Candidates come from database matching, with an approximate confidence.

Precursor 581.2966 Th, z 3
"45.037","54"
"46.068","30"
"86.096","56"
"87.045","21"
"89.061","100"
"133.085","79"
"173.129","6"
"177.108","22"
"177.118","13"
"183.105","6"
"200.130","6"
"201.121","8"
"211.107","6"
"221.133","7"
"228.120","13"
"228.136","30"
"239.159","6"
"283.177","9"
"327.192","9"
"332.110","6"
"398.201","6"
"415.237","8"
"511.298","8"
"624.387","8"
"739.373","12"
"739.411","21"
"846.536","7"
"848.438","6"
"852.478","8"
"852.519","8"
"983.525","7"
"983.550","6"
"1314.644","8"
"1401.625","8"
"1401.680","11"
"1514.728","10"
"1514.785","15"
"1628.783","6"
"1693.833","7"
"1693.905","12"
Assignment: LNLSSDEMIDILNHK
Probability: 99%
Other candidates: none close
PTMs: none; Elemental formula: C74H124N20O26S; Calculated monoisotopic mass: 1740.8716 Da; Intensity explained: 29%; Cleavages seen: 10 of 14; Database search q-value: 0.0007; Protein match: Acetate kinase (ackA, A5VJ04); Location: 256-270; Measured neutral mass: 1740.868 Da; Residues the ladder does not order: S5-E7, N13-K15
Fragment ions: imm L/I 86.096, b(2)-NH3 211.107, b(2) 228.136, int SDE 332.110, y(3) 398.201, y(4) 511.298, y(5) 624.387, y(6) 739.411, y(7) 852.478, y(8) 983.525, y(11) 1314.644, y(12) 1401.680, y(13) 1514.728, y(14) 1628.783

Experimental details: Proteolysis was carried out with trypsin. What were the spectra measured on? TripleTOF 5600.